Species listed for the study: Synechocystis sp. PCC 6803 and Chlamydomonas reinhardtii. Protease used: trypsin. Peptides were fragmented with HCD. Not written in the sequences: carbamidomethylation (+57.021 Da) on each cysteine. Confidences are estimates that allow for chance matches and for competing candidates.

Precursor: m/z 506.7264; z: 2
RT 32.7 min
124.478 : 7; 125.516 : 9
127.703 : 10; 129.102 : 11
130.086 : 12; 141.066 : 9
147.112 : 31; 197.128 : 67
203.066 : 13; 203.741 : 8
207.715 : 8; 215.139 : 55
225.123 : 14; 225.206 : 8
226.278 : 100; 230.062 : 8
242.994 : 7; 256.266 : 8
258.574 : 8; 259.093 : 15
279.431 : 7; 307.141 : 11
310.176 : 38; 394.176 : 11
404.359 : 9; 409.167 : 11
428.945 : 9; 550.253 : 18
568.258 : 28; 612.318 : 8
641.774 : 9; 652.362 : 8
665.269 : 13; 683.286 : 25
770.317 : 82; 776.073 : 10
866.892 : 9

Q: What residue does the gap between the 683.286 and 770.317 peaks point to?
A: Difference 87.031, in line with serine (S) (residue mass 87.032).

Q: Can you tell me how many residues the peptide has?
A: Residue count: 8.

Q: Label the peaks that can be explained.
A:
147.11  y_1 +K
310.18  y_2 +Y
568.26  y_4 +EE
683.29  y_5 +D
770.32  y_6 +S
129.10  y_1-H2O
130.09  y_1-NH3
550.25  y_4-H2O
665.27  y_5-H2O
225.12  b_2-H2O
215.14  a_2
203.07  int SD
259.09  int EE

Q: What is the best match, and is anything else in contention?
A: ELSDEEYK (0.99)

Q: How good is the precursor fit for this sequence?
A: Theory gives m/z 506.7271; the error is then -1.4 ppm.

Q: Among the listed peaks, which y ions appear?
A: y1, y2, y4, y5 and y6.

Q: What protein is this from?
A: EF-hand domain-containing protein (CHLRE_01g016300v5, A0A2K3E5V6, Chlamydomonas reinhardtii), residues 288 to 295.

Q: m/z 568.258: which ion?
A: It is y_4 at m/z 568.258: the last 4 residues (EEYK), charge 1+.